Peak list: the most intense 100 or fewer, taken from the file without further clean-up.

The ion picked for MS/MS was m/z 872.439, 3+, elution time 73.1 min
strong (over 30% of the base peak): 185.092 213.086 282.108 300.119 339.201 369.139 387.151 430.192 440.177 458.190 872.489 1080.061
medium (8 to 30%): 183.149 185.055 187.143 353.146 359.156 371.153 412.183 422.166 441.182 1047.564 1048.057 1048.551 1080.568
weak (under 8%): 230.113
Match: SPDSAPLQVM[+15.9949]AC[+57.0215]ENAIGATELLRR
Assignment confidence: 0.60
Matched peaks: 440.177 -> b5-18 | 300.119 -> b3 | 282.108 -> b3-18 | 369.139 -> b4-18 | 213.086 -> internal-PD | 458.190 -> b5 | 185.092 -> b2 | 430.192 -> a5 | 387.151 -> b4 | 339.201 -> internal-PLQ | 359.156 -> a4 | 371.153 -> internal-PDSA | 441.182 -> b5-18 isotope | 230.113 -> internal-GAT

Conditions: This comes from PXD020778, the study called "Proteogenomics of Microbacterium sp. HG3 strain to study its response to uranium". Sample source (organism): Microbacterium sp. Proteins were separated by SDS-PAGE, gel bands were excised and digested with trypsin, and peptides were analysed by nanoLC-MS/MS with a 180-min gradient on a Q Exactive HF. Experimental condition: strain: HG3. Protease: trypsin. The experiment used Q Exactive HF as its mass spectrometer.